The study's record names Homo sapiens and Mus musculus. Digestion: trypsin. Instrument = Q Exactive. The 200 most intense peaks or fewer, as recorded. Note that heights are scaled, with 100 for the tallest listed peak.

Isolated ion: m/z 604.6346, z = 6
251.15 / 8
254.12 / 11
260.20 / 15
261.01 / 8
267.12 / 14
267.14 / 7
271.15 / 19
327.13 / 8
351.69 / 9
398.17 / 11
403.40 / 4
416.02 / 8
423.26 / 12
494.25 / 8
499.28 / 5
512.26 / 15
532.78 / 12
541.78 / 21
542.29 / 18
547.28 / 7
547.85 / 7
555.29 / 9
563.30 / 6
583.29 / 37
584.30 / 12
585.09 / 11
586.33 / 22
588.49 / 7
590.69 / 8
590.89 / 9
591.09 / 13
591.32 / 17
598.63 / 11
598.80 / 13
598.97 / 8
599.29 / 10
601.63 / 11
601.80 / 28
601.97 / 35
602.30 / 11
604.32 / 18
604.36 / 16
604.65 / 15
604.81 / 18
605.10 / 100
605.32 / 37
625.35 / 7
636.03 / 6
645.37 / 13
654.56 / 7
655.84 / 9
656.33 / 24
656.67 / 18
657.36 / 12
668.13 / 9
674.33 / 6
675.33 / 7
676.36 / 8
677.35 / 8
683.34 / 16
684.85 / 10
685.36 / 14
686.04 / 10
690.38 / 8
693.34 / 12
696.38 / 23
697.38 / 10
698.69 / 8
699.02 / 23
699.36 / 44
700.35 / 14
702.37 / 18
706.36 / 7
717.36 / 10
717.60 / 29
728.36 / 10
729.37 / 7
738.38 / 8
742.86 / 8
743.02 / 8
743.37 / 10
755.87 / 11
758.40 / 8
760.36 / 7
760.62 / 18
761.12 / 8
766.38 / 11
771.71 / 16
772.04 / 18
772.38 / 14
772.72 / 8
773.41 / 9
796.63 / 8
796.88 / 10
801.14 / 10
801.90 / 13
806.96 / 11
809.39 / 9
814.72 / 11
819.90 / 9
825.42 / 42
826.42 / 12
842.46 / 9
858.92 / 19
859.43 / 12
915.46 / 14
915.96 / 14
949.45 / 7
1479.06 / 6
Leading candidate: NRPGSALEKEVESMGAHLNAYSTREHTAYYIK - 0.99
Elemental formula: C157H244N46O51S; Mass error: +0.1 ppm; Explained intensity: 49%; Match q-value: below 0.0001; Organism: Homo sapiens
Peak assignments: {"251.15": "internal HL", "254.12": "b2-17", "260.20": "y2", "271.15": "b2", "327.13": "internal YY", "398.17": "internal AYY", "423.26": "y3", "494.25": "b5-18", "512.26": "b5", "532.78": "b10-18^2", "541.78": "b10^2", "542.29": "b10^2 M+1", "583.29": "b6", "584.30": "b6 M+1", "586.33": "y4", "591.32": "b11^2", "598.63": "b17^3", "601.63": "precursor-18^6", "601.80": "precursor-17^6", "601.97": "precursor-17^6 M+1", "655.84": "b12^2", "656.33": "y16^3", "656.67": "y16^3 M+1", "657.36": "y5", "674.33": "b19^3", "684.85": "y11^2", "696.38": "b7", "697.38": "b7 M+1", "699.02": "y18^3", "699.36": "b13^2", "755.87": "b14-18^2", "758.40": "y6", "766.38": "y12^2", "771.71": "y20^3", "772.04": "y20^3 M+1", "772.38": "y20^3 M+2", "801.90": "y13^2", "814.72": "y21^3", "819.90": "b16-18^2", "825.42": "b8", "826.42": "b8 M+1", "858.92": "y14^2", "859.43": "y14^2 M+1", "915.46": "y15^2", "915.96": "y15^2 M+1"}